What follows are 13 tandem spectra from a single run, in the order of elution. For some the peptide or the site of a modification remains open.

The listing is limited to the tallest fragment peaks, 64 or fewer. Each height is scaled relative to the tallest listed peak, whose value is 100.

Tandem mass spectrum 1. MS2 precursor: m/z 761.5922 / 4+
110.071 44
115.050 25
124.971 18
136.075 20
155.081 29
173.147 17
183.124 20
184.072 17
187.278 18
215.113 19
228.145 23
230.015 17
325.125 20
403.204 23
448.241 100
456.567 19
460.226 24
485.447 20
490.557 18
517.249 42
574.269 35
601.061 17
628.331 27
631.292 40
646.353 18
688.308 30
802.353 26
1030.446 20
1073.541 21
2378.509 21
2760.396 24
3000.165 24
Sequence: no peptide assigned
Precursor neutral mass: 3042.340 Da

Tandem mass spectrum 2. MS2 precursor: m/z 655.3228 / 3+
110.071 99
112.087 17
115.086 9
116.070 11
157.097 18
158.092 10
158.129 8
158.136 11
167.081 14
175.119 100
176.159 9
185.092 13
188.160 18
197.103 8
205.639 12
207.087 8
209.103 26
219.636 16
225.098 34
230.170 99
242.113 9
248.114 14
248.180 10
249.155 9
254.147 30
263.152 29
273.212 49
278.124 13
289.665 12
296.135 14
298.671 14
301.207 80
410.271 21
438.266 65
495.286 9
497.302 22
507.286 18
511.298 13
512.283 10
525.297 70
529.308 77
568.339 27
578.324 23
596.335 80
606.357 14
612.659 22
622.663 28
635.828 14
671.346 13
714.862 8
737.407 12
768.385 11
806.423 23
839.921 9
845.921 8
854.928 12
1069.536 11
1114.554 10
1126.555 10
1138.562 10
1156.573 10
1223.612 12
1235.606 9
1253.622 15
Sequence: [TMT6plex]-AHSAPS[Phospho]SGTSSRPGSIR
Match confidence: 20%
Alternative assignments: [TMT6plex]-AHSAPSSGTSS[Phospho]RPGSIR, 20%; [TMT6plex]-AHSAPSSGTS[Phospho]SRPGSIR, 20%; [TMT6plex]-AHSAPSS[Phospho]GTSSRPGSIR, 15%; anything else, 25%
Positional isomers that this scan does not fully resolve.
Precursor neutral mass: 1962.947 Da
Fragment assignments for the first candidate:
175.119,y1+
110.071,Imm-H
230.170,intact tag
596.335,b4+
301.207,b1+
529.308,y5+
525.297,b3+
438.266,b2+
273.212,a1+
225.098,internal-HS
254.147,b3-H2O++
263.152,b3++
622.663,precursor-H3PO4+++
568.339,a4+
578.324,b4-H2O+
497.302,a3+
410.271,a2+
507.286,b3-H2O+
112.087,Imm-R-NH3
219.636,b2++
298.671,b4++
296.135,internal-HSA
635.828,y13-H3PO4++
511.298,y5-H2O+
278.124,internal-HSA-H2O
671.346,y14-H3PO4++
289.665,b4-H2O++
512.283,y5-NH3+
158.092,y1-NH3+
242.113,internal-PGS
197.103,internal-HS-CO
207.087,internal-HS-H2O
714.862,y15-H3PO4++

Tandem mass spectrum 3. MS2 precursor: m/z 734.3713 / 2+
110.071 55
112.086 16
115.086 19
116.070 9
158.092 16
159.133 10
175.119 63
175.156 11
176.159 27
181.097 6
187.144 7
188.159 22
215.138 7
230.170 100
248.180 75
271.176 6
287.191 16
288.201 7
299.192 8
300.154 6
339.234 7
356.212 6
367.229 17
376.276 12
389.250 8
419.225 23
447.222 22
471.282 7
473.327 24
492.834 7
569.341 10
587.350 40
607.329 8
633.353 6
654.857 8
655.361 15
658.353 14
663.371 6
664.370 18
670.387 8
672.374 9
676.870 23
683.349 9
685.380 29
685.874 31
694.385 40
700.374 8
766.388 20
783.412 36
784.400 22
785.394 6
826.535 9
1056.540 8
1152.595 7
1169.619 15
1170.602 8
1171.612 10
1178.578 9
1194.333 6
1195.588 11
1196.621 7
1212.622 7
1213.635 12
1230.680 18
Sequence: [TMT6plex]-GC[Carbamidomethyl]PRT[Phospho]PTTLR
Match confidence: 98%
Chemical formula: C55[13C]4H104N18[15N]O20PS; Share of listed intensity explained: 38%; Precursor neutral mass: 1466.728 Da
Fragment assignments:
230.170,intact tag
175.119,y1+
587.350,y5+
783.412,b5-H3PO4+
685.380,precursor-H3PO4++
419.225,a2+
447.222,b2+
158.092,y1-NH3+
112.086,Imm-R-NH3
287.191,b1+
569.341,y5-H2O+
683.349,b4-NH3+
389.250,y3+
700.374,b4+
670.387,y6-H3PO4+
288.201,y2+
271.176,y2-NH3+
300.154,internal-PTT

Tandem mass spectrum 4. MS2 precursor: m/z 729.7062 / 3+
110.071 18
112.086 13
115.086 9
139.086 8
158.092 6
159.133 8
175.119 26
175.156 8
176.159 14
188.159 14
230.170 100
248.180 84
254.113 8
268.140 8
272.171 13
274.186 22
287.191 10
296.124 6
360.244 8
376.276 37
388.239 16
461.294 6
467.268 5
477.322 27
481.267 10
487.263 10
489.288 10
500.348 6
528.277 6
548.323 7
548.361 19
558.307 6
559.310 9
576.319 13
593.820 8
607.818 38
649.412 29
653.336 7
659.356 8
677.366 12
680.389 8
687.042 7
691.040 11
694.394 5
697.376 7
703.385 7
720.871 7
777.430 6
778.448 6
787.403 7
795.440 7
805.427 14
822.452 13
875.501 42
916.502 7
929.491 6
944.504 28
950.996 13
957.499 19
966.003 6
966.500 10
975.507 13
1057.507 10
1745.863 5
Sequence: unidentified
Precursor neutral mass: 2186.097 Da

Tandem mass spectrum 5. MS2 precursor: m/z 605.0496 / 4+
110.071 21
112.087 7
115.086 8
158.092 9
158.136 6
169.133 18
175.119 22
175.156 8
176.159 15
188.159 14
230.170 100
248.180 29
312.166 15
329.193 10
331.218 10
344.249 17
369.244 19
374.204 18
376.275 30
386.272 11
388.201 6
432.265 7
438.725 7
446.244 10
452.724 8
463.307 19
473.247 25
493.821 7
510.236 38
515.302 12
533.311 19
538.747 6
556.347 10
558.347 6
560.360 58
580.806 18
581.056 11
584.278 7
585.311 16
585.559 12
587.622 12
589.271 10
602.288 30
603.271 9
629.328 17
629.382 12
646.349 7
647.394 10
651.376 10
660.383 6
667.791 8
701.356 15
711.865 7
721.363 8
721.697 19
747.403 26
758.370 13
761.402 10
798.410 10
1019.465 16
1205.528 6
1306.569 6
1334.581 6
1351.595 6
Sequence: [TMT6plex]-TTTAAGSS[Phospho]HSRPGVPVEGSPGR
Match confidence: 35%
Alternative assignments: [TMT6plex]-TTTAAGS[Phospho]SHSRPGVPVEGSPGR, 30%; [TMT6plex]-TTTAAGSSHS[Phospho]RPGVPVEGSPGR, 20%; anything else, 15%
Positional isomers that this scan does not fully resolve.
Precursor neutral mass: 2416.169 Da
Fragment assignments for the first candidate:
230.170,intact tag
602.288,y6+
473.247,y5+
175.119,y1+
110.071,Imm-H
533.311,b3+
312.166,y3-NH3+
701.356,y7+
515.302,b3-H2O+
331.218,b1+
798.410,y8+
329.193,y3+
761.402,b14-H3PO4++
158.092,y1-NH3+
711.865,b13-H3PO4++
584.278,y6-H2O+
112.087,Imm-R-NH3
432.265,b2+

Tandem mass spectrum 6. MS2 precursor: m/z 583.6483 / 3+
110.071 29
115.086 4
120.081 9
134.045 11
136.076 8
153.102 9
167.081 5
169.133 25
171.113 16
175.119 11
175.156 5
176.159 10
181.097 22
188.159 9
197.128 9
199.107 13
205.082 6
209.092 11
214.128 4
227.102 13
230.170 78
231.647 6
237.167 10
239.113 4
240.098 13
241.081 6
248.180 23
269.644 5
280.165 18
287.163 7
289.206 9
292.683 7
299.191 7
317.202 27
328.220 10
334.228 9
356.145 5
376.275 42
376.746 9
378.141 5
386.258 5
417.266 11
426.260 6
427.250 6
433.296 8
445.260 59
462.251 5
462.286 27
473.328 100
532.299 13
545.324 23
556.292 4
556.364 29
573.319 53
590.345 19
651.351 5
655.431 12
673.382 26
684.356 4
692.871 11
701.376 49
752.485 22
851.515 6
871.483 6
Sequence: [TMT6plex]-SQQQPTPVT[Phospho]PK[TMT6plex]
Match confidence: 99%
Chemical formula: C68[13C]8H128N17[15N]2O25P; Share of listed intensity explained: 65%; Precursor neutral mass: 1747.923 Da
Fragment assignments:
473.328,y2+
230.170,intact tag
445.260,b2+
573.319,b3+
701.376,b4+
376.275,y1+
556.364,y3-H3PO4+
317.202,b1+
673.382,a4+
169.133,internal-PV-CO
545.324,a3+
181.097,internal-PT-H2O
752.485,y5-H3PO4+
171.113,internal-PT-CO
199.107,internal-PT
655.431,y4-H3PO4+
417.266,a2+
237.167,y2++
328.220,y4-H3PO4++
376.746,y5-H3PO4++
289.206,a1+
197.128,internal-PV
427.250,b2-H2O+
378.141,internal-PVT[Phospho]
556.292,b3-NH3+
684.356,b4-NH3+

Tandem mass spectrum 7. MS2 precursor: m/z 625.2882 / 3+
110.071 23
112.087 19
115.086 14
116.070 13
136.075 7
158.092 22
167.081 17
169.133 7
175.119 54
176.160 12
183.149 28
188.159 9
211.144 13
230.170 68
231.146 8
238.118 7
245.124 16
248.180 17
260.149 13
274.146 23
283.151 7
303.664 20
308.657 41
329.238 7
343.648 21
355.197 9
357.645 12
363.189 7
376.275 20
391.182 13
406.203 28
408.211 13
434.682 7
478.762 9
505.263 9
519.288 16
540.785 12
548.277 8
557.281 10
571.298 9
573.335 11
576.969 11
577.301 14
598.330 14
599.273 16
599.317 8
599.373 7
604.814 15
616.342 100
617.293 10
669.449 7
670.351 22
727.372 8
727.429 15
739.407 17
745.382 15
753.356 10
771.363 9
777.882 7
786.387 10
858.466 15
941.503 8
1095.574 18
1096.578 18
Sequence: no reliable match
Precursor neutral mass: 1872.843 Da

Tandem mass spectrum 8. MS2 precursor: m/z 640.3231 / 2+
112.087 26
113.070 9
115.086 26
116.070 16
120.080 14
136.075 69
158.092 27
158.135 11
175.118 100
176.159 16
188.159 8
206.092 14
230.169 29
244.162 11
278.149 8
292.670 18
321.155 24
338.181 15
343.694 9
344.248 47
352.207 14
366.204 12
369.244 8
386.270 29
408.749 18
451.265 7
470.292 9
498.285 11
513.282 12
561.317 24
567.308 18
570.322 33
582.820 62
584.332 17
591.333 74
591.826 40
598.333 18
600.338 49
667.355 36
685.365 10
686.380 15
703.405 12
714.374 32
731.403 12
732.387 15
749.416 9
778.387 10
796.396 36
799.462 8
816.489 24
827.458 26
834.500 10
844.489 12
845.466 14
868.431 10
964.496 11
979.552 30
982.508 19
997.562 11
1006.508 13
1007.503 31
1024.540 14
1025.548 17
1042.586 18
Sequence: [TMT6plex]-RES[Phospho]FLYR
Match confidence: 99%
Chemical formula: C52[13C]4H88N14[15N]O17P; Share of listed intensity explained: 40%; Precursor neutral mass: 1278.632 Da
Fragment assignments:
175.118,y1+
591.333,precursor-H3PO4++
136.075,Imm-Y
796.396,y6-H3PO4+
667.355,y5-H3PO4+
230.169,intact tag
386.270,b1+
158.092,y1-NH3+
112.087,Imm-R-NH3
321.155,y2-NH3+
598.333,y4+
584.332,b3-H3PO4+
338.181,y2+
120.080,Imm-F
731.403,b4-H3PO4+
844.489,b5-H3PO4+
366.204,b4-H3PO4++
498.285,b2-NH3+
451.265,y3+

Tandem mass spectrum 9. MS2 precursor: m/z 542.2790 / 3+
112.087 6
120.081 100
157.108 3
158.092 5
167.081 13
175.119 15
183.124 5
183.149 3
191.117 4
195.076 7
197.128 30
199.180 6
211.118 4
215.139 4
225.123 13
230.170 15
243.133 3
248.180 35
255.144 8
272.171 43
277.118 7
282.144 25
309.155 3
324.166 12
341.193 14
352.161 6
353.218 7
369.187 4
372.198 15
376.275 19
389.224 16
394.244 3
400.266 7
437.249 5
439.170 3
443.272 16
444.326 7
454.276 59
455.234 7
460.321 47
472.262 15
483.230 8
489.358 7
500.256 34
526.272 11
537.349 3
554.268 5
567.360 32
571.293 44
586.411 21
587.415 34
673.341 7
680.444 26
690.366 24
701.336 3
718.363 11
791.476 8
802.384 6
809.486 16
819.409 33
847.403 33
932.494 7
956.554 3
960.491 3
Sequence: not identified
Precursor neutral mass: 1623.815 Da

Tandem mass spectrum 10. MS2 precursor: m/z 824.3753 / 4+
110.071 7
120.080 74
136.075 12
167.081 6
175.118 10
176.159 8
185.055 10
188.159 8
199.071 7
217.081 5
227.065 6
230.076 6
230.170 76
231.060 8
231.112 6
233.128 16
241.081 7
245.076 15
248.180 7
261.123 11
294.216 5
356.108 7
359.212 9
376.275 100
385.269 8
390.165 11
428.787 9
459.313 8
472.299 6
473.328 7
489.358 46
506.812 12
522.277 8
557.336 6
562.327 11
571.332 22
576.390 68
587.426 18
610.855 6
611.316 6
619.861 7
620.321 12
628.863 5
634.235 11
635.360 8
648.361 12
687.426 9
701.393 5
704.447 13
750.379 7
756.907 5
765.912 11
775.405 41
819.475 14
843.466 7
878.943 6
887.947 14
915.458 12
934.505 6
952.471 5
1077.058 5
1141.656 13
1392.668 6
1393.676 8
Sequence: [TMT6plex]-K[TMT6plex]LS[Phospho]SSS[Phospho]EPYEEDEFNDDQSIK[TMT6plex]
Match confidence: 65%
Alternative assignments: [TMT6plex]-K[TMT6plex]LS[Phospho]SSSEPY[Phospho]EEDEFNDDQSIK[TMT6plex], 10%; [TMT6plex]-K[TMT6plex]LS[Phospho]SS[Phospho]SEPYEEDEFNDDQSIK[TMT6plex], 5%; [TMT6plex]-K[TMT6plex]LSS[Phospho]SS[Phospho]EPYEEDEFNDDQSIK[TMT6plex], 5%
Positional isomers that this scan does not fully resolve.
Precursor neutral mass: 3293.472 Da
Fragment assignments for the first candidate:
376.275,y1+
230.170,intact tag
120.080,Imm-F
576.390,y3+
489.358,y2+
587.426,b1+
233.128,internal-PY-CO
245.076,internal-ED
819.475,y5+
704.447,y4+
620.321,b7-H3PO4++
136.075,Imm-Y
390.165,internal-EPY
261.123,internal-PY
634.235,internal-PYEED
687.426,y4-NH3+
428.787,b4-H3PO4++
385.269,b3-H3PO4++
231.060,internal-DD
750.379,b9-H3PO4++
227.065,internal-ED-H2O
934.505,y6+
472.299,b5-H3PO4++
230.076,internal-ND
217.081,internal-ED-CO
294.216,b1++

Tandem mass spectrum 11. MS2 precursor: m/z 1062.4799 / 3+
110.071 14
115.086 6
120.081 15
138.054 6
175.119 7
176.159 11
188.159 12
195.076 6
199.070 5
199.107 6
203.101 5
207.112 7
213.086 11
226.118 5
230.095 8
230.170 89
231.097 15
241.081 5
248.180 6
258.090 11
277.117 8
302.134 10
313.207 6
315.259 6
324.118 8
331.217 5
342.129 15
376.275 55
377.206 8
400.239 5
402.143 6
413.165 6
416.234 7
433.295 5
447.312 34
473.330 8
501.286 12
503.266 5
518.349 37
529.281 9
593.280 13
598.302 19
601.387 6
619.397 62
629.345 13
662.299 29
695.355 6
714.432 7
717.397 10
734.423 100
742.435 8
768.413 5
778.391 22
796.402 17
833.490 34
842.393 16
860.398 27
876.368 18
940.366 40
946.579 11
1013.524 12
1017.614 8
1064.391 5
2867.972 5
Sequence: not identified
Precursor neutral mass: 3184.418 Da

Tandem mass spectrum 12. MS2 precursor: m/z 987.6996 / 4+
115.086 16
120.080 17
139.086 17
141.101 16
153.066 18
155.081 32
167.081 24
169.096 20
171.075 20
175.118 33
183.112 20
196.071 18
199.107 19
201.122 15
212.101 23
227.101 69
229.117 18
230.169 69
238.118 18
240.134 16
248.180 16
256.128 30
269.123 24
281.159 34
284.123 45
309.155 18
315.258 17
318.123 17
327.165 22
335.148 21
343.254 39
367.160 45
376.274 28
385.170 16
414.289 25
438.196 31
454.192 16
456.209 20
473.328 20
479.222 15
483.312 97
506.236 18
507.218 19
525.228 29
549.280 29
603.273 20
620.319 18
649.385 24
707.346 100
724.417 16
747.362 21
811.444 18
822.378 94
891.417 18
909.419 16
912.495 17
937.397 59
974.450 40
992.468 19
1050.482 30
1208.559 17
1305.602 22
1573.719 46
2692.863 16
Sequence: [TMT6plex]-LAS[Phospho]PSGSTSS[Phospho]GLEVVAPEGTSAPGGGPGTLDDSATIC[Carbamidomethyl]R
Match confidence: 40%
Alternative assignments: [TMT6plex]-LAS[Phospho]PSGSTS[Phospho]SGLEVVAPEGTSAPGGGPGTLDDSATIC[Carbamidomethyl]R, 25%; [TMT6plex]-LAS[Phospho]PSGSTSSGLEVVAPEGTS[Phospho]APGGGPGTLDDSATIC[Carbamidomethyl]R, 10%; [TMT6plex]-LAS[Phospho]PSGSTSSGLEVVAPEGT[Phospho]SAPGGGPGTLDDSATIC[Carbamidomethyl]R, 10%; anything else, 15%
Positional isomers that this scan does not fully resolve.
Precursor neutral mass: 3946.769 Da
Fragment assignments for the first candidate:
707.346,y6+
483.312,b3-H3PO4+
822.378,y7+
230.169,intact tag
227.101,internal-PE
937.397,y8+
1573.719,y16+
284.123,internal-PEG
343.254,b1+
175.118,y1+
155.081,internal-PG
256.128,internal-SAP
1050.482,y9+
549.280,y4+
414.289,b2+
269.123,internal-PGGG
212.101,internal-PGG
1305.602,y12+
335.148,y2+
747.362,b5-H2O+
169.096,internal-AP
199.107,internal-PE-CO
992.468,b8-H2O+
811.444,b7-H3PO4+
620.319,y5+
891.417,b7-H2O+
238.118,internal-SAP-H2O
229.117,internal-EV
912.495,b8-H3PO4+
318.123,y2-NH3+
315.258,a1+
1208.559,y11+
724.417,b6-H3PO4+
141.101,internal-AP-CO
385.170,internal-PEGT
909.419,b7+
201.122,internal-EV-CO

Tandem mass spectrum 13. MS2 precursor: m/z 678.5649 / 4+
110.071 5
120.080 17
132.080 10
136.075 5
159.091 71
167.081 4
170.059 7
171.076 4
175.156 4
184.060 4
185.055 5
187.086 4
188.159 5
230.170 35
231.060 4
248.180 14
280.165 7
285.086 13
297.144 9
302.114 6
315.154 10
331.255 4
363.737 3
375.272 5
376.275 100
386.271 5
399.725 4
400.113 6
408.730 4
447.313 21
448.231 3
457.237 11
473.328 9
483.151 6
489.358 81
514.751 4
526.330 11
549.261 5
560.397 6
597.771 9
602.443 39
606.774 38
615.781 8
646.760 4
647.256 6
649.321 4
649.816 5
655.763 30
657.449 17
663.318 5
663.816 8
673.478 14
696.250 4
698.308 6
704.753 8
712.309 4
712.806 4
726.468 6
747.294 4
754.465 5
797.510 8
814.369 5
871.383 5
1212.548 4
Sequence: [TMT6plex]-RGTGQS[Phospho]DDS[Phospho]DIWDDTALIK[TMT6plex]
Match confidence: 55%
Alternative assignments: [TMT6plex]-RGT[Phospho]GQSDDS[Phospho]DIWDDTALIK[TMT6plex], 40%
Positional isomers that this scan does not fully resolve.
Precursor neutral mass: 2710.230 Da
Fragment assignments for the first candidate:
376.275,y1+
489.358,y2+
159.091,Imm-W
602.443,y3+
230.170,intact tag
655.763,b10-H3PO4++
673.478,y4+
526.330,b3-H2O+
457.237,b7-H3PO4++
704.753,b10++
302.114,internal-WD
386.271,b1+
399.725,b6-H3PO4++
712.806,b11-H3PO4++ isotope
231.060,internal-DD
514.751,b8-H3PO4++
712.309,b11-H3PO4++

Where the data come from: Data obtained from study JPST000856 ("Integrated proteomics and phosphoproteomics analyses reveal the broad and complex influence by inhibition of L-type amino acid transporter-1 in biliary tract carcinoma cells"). The sample under study is from Homo sapiens. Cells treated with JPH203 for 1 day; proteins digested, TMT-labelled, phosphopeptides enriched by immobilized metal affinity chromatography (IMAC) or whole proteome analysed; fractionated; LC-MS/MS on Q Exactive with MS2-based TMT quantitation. Sample conditions: strain: KKU-100; material: biliary tract cancer cells; extract: IMAC phosphopeptide enrichment. For digestion, trypsin was used. Data were collected on Q Exactive.